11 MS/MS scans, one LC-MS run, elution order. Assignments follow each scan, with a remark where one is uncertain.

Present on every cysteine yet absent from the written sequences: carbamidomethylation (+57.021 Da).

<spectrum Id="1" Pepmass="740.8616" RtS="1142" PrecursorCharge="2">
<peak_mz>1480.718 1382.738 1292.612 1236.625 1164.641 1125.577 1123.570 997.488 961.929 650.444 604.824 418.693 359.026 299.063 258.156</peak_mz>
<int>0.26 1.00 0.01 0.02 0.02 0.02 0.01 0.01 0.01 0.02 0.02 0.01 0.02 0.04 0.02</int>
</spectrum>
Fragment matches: b(2)+ = 258.156, b(13)-H3PO4+ = 1123.570, y(13)-H3PO4+ = 1125.577, b(14)-H3PO4+ = 1236.625, p+ = 1480.718
Assignment: TRPVEAAGS[+79.9663]GAGSIK
Estimated confidence: less likely
Lower-ranked matches: TRPVEAAGSGAGS[+79.9663]IK, less likely
The peaks do not settle the modification site.

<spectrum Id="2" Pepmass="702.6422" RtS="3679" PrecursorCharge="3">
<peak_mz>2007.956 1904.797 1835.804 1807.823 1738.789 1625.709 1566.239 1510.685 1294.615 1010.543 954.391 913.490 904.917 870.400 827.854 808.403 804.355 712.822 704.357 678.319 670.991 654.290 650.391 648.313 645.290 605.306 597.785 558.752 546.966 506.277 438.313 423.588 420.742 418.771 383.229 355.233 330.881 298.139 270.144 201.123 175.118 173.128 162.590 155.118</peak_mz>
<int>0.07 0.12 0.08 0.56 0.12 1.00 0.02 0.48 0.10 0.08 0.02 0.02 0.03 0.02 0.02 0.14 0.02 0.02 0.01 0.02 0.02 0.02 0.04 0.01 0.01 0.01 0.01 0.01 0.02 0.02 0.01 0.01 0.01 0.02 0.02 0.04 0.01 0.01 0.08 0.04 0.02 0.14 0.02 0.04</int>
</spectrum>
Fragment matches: a(2)+ = 173.128, y(1)+ = 175.118, b(2)+ = 201.123, b(3)-H2O+ = 270.144, b(4)-H2O+ = 383.229, y(4)-NH3+ = 605.306, y(14)-H3PO4++ = 804.355, y(6)+ = 808.403, y(11)+ = 1294.615, y(16)-H3PO4+ = 1807.823
Assignment: SLSIDS[+79.9663]ETQAADEGYQRR
Estimated confidence: about even
Lower-ranked matches: SLS[+79.9663]IDSETQAADEGYQRR, about even
The peaks do not settle the modification site.

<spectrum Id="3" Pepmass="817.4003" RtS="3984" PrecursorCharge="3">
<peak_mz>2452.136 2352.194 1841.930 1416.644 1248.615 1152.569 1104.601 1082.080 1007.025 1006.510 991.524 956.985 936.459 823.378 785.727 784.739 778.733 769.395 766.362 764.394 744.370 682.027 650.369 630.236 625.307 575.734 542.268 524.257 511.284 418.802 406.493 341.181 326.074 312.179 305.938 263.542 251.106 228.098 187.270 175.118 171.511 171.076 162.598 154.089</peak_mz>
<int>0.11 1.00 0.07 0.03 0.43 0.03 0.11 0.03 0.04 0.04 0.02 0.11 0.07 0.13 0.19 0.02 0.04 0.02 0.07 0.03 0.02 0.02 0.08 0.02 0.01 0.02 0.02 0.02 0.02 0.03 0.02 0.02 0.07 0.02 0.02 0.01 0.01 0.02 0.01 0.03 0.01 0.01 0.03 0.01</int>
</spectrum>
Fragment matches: y(1)+ = 175.118, b(3)-H3PO4+ = 228.098, y(2)+ = 312.179, b(3)+ = 326.074, b(4)-H3PO4+ = 341.181, b(6)-H3PO4+ = 511.284, y(4)-H2O+ = 524.257, y(4)+ = 542.268, y(6)+ = 766.362, p-H3PO4+++ = 784.739, y(7)+ = 823.378, y(8)+ = 936.459, y(17)++ = 956.985, b(10)-H3PO4+ = 991.524, y(18)++ = 1006.510, b(11)-H3PO4+ = 1104.601, y(11)+ = 1248.615, y(16)+ = 1841.930
Assignment: SS[+79.9663]ALVAHTELLPSQLGSHETHR
Estimated confidence: about even
Lower-ranked matches: S[+79.9663]SALVAHTELLPSQLGSHETHR, about even
The peaks do not settle the modification site.

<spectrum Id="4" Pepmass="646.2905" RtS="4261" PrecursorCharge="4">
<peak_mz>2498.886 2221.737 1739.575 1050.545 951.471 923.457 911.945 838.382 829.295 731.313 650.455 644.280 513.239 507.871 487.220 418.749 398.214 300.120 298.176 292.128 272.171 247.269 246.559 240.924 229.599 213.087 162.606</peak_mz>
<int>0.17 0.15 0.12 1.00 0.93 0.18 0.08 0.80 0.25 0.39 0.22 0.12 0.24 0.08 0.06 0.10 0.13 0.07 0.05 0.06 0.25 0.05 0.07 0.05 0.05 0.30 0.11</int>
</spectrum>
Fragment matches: int(PD) = 213.087, y(2)+ = 272.171, int(YQ) = 292.128, int(SPD) = 300.120, y(4)-H3PO4+ = 398.214, y(5)-H3PO4+ = 513.239, y(6)-H3PO4+ = 644.280, y(7)-H3PO4+ = 731.313, y(7)+ = 829.295, b(8)+ = 838.382, b(17)-H2O++ = 911.945, b(9)+ = 951.471, b(10)+ = 1050.545
Assignment: ARTDHGAEIVYQSPDISMDGS[+79.9663]PR
Estimated confidence: highly likely
Chemical formula: C104H165N32O41PS

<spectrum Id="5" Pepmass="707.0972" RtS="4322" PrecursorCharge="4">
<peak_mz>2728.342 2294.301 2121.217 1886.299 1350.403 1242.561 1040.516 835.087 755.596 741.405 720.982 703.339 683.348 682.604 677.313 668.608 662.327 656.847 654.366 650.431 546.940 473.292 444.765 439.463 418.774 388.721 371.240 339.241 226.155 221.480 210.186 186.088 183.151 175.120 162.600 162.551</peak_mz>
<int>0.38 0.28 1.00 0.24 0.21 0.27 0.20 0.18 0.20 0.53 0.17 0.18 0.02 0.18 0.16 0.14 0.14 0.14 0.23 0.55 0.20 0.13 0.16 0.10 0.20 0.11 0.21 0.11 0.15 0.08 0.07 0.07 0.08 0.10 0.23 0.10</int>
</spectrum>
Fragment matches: y(1)+ = 175.120, b(2)+ = 226.155, int(PLK) = 339.241, y(3)+ = 371.240, b(9)-H3PO4++ = 444.765, y(5)+ = 654.366, p-H3PO4++++ = 682.604, y(19)+++ = 720.982, y(6)+ = 741.405, y(9)+ = 1040.516, y(11)+ = 1242.561
Assignment: KPTPLKPGS[+79.9663]PYSIHSDSPDSPWPVR
Estimated confidence: about even
Lower-ranked matches: KPT[+79.9663]PLKPGSPYSIHSDSPDSPWPVR, less likely
The peaks do not settle the modification site.

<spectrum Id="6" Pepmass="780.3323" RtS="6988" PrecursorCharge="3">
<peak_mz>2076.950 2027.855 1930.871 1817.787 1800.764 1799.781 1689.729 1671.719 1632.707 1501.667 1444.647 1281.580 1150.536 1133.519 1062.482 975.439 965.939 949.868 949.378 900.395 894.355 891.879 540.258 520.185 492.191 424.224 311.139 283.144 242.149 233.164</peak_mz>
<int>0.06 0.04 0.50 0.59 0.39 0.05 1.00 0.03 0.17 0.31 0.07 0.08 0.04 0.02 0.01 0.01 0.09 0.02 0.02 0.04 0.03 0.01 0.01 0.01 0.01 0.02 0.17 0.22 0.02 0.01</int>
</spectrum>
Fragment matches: int(IQ) = 242.149, a(2)+ = 283.144, b(2)+ = 311.139, b(3)+ = 424.224, y(9)-H3PO4++ = 540.258, y(15)++ = 894.355, y(16)-H2O++ = 949.378, y(16)-NH3++ = 949.868, y(17)-H3PO4++ = 965.939, y(10)-H3PO4+ = 1150.536, y(11)-H3PO4+ = 1281.580, y(12)-H3PO4+ = 1444.647, y(13)-H3PO4+ = 1501.667, y(14)-H3PO4+ = 1632.707, y(15)-H3PO4+ = 1689.729, y(16)-H3PO4+ = 1817.787, y(17)-H3PO4+ = 1930.871
Assignment: YFIQGMGYMAS[+79.9663]SCMTRLSR
Estimated confidence: less likely
Lower-ranked matches: YFIQGMGYMASSCMTRLS[+79.9663]R, less likely; YFIQGMGYMASS[+79.9663]CMTRLSR, less likely; YFIQGMGYMASSCMT[+79.9663]RLSR, less likely
The peaks do not settle the modification site.

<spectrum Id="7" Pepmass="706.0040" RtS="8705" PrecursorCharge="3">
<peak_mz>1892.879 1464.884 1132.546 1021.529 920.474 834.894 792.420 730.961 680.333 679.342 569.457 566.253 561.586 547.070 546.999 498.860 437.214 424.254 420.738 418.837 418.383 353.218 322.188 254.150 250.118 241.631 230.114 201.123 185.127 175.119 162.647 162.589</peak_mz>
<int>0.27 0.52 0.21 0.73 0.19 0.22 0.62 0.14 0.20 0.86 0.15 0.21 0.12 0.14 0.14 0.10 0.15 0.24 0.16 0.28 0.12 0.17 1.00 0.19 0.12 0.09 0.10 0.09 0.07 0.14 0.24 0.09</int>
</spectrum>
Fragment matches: y(1)+ = 175.119, b(2)+ = 185.127, int(TQ) = 230.114, b(3)-H3PO4+ = 254.150, y(2)+ = 322.188, b(4)-H3PO4+ = 353.218, b(5)-H3PO4+ = 424.254, y(3)+ = 437.214, y(4)+ = 566.253, y(5)+ = 679.342, y(6)+ = 792.420, y(7)+ = 920.474, y(8)+ = 1021.529, y(9)-NH3+ = 1132.546
Assignment: ALS[+79.9663]VAGTADTQTQLLEDFR
Estimated confidence: highly likely
Lower-ranked matches: ALSVAGT[+79.9663]ADTQTQLLEDFR, less likely
The peaks do not settle the modification site.
Chemical formula: C87H143N24O35P

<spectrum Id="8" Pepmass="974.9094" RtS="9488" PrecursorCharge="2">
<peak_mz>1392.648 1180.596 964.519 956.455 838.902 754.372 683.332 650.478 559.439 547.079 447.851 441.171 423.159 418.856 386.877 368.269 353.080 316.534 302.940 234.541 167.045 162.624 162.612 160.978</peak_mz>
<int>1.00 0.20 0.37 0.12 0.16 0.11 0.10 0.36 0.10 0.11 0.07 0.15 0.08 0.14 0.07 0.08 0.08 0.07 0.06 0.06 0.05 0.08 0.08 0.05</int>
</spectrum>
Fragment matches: y(5)+ = 683.332, y(6)+ = 754.372, y(15)-H3PO4++ = 838.902, y(8)+ = 964.519, y(10)+ = 1180.596, y(12)+ = 1392.648
Assignment: SSSNT[+79.9663]PDDTPIAMMVFR
Estimated confidence: about even
Lower-ranked matches: S[+79.9663]SSNTPDDTPIAMMVFR, less likely; SSS[+79.9663]NTPDDTPIAMMVFR, less likely; SS[+79.9663]SNTPDDTPIAMMVFR, less likely
The peaks do not settle the modification site.

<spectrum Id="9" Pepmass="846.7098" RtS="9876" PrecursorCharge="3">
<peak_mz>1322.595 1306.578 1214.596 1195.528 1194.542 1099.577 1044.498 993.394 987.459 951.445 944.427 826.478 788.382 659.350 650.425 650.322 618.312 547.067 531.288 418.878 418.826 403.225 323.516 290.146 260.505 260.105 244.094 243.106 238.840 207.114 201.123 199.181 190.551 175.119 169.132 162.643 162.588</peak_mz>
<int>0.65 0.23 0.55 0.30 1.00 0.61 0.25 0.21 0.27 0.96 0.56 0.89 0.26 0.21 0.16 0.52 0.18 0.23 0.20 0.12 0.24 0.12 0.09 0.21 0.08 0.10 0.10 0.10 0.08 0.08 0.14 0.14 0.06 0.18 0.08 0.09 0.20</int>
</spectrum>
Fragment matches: y(1)+ = 175.119, y(2)+ = 290.146, y(3)+ = 403.225, y(4)+ = 531.288, y(5)+ = 659.350, y(6)+ = 788.382, y(7)+ = 951.445, y(9)+ = 1194.542, y(10)+ = 1322.595
Assignment: S[+79.9663]FSMQDLTLIQNEYEQQLDR
Estimated confidence: about even
Lower-ranked matches: SFS[+79.9663]MQDLTLIQNEYEQQLDR, less likely; SFSMQDLT[+79.9663]LIQNEYEQQLDR, less likely
The peaks do not settle the modification site.

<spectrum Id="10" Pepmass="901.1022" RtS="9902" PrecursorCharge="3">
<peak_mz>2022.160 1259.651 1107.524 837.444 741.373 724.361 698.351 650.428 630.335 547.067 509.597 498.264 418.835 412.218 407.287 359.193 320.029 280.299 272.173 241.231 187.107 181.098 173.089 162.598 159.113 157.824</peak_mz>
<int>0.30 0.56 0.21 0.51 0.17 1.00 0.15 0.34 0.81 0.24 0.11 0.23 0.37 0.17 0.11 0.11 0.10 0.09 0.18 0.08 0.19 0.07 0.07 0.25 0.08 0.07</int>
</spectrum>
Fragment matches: a(2)+ = 159.113, b(2)+ = 187.107, y(2)+ = 272.173, b(4)+ = 359.193, b(5)-H2O+ = 412.218, y(4)+ = 498.264, y(11)++ = 630.335, y(6)+ = 724.361, y(7)+ = 837.444, y(11)+ = 1259.651
Assignment: SVATAPMT[+79.9663]PIVLT[+79.9663]PPEVIPEPEPR
Estimated confidence: more likely than not

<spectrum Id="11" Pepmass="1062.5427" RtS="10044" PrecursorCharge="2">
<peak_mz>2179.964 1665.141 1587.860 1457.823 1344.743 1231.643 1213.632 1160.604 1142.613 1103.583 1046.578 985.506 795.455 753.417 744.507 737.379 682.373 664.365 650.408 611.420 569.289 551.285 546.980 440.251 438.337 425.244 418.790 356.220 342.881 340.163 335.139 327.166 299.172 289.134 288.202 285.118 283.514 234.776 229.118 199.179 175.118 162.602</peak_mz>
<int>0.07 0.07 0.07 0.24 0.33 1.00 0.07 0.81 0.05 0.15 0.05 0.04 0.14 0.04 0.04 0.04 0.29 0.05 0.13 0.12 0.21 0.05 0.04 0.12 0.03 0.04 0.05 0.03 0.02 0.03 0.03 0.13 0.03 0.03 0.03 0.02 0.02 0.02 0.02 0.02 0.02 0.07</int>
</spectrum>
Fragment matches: y(1)+ = 175.118, y(2)+ = 288.202, int(IAGG) = 299.172, b(4)-H3PO4+ = 327.166, int(ILE) = 356.220, b(5)-H3PO4+ = 440.251, b(6)-H3PO4+ = 569.289, y(5)+ = 611.420, b(7)-H3PO4+ = 682.373, b(8)-H3PO4+ = 795.455, y(9)+ = 1046.578, y(10)+ = 1103.583, y(11)+ = 1160.604, y(12)-H2O+ = 1213.632, y(12)+ = 1231.643, y(13)+ = 1344.743, y(14)+ = 1457.823
Assignment: SGS[+79.9663]ILELIAGGSTCSPLLLR
Estimated confidence: about even
Lower-ranked matches: S[+79.9663]GSILELIAGGSTCSPLLLR, about even
The peaks do not settle the modification site.

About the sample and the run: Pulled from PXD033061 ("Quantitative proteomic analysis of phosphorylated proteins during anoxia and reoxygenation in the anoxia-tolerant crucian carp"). The sample was prepared from Carassius carassius. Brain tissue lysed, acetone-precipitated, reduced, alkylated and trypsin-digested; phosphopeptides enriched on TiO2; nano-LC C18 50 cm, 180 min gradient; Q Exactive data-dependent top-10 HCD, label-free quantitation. Sample conditions: material: brain; extract: phosphopeptides (TiO2 enrichment). The digesting enzyme was trypsin. Tandem mass spectra were obtained on Q Exactive.